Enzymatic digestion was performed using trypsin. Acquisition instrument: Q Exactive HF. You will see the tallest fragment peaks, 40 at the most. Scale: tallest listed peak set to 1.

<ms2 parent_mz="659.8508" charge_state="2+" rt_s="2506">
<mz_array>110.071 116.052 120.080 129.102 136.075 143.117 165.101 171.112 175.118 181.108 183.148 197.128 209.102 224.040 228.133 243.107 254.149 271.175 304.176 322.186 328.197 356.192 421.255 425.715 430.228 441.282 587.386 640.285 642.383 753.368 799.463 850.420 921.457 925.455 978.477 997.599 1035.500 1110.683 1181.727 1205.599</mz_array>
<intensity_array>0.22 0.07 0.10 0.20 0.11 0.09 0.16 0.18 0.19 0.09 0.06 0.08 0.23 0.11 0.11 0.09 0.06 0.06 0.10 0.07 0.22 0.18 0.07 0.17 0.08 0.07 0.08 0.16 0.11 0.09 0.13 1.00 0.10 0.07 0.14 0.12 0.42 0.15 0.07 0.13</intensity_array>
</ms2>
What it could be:
1) IGLGGAPLGNMYR, low
2) IGLGGAPLGNM[Oxidation]FR, very low
More than one peptide fits the precursor and some of the fragments.
Ion assignments for the first candidate: 175.118 y1; 640.285 y5; 753.368 y6; 850.420 y7; 425.715 y7++; 921.457 y8; 978.477 y9; 1035.500 y10; 1205.599 y12; 171.112 b2; 143.117 a2; 228.133 internal GLG; 136.075 imm(Y)